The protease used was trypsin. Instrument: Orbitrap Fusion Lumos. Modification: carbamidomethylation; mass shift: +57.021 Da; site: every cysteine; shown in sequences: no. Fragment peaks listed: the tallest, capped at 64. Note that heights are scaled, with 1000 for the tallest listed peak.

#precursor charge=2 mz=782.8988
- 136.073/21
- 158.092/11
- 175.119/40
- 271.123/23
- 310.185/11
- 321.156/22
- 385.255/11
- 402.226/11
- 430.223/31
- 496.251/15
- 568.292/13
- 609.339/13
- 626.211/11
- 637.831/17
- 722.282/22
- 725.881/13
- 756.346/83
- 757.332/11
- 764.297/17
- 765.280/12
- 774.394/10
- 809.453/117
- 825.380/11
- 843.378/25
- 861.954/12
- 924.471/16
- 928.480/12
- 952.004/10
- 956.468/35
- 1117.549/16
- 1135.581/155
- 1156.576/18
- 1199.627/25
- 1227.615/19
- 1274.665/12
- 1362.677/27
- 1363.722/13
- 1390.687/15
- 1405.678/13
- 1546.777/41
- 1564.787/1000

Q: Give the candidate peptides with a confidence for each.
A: AAMRPNDSIISAYR
Match probability: 99%

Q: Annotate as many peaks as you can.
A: 136.073 -> imm(Y), 158.092 -> y1-NH3, 175.119 -> y1, 321.156 -> y2-NH3, 402.226 -> a4, 430.223 -> b4, 496.251 -> y4, 568.292 -> y10(2+), 609.339 -> y5, 637.831 -> y11-NH3(2+), 756.346 -> b7, 774.394 -> precursor-NH3(2+), 809.453 -> y7, 843.378 -> b8, 924.471 -> y8, 956.468 -> b9, 1135.581 -> y10, 1156.576 -> b11, 1199.627 -> a12, 1227.615 -> b12, 1362.677 -> a13, 1390.687 -> b13, 1405.678 -> y12-NH3, 1564.787 -> precursor

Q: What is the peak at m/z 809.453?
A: m/z 809.453 represents y7, namely the last 7 residues (SIISAYR), charge 1+.

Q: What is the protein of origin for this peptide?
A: pyruvate dehydrogenase (acetyl-transferring) (g.39672, A0A1B6GFN7, Cuerna arida), residues 112 to 125 (shared; other genes: 2).